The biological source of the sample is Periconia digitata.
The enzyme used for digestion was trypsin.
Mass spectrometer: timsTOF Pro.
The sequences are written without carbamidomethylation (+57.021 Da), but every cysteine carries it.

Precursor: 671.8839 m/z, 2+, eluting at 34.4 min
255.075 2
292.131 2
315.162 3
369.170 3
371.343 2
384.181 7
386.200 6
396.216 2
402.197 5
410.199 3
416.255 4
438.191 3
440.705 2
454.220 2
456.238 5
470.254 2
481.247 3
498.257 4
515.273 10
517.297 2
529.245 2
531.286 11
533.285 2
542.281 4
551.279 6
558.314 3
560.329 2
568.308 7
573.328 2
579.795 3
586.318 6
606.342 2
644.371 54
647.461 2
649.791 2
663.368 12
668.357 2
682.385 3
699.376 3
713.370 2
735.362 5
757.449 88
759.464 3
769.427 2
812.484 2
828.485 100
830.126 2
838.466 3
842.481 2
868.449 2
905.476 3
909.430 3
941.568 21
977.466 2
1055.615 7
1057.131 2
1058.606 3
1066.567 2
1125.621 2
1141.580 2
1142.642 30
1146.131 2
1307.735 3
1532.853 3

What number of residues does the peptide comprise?
Its length is 13 residues.

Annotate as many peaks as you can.
315.162 [internal ISN]; 384.181 [b4-H2O]; 386.200 [internal SNLA]; 402.197 [b4]; 416.255 [y4]; 498.257 [b5-NH3]; 515.273 [b5]; 531.286 [y5]; 568.308 [b6-H2O]; 586.318 [b6]; 644.371 [y6]; 663.368 [p-NH3^2+]; 682.385 [b7-NH3]; 757.449 [y7]; 812.484 [b8]; 828.485 [y8]; 941.568 [y9]; 1055.615 [y10]; 1125.621 [y11-NH3]; 1142.642 [y11]

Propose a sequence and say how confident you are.
SISNLAIIDAVAR
Match probability: 0.99
Could also be: none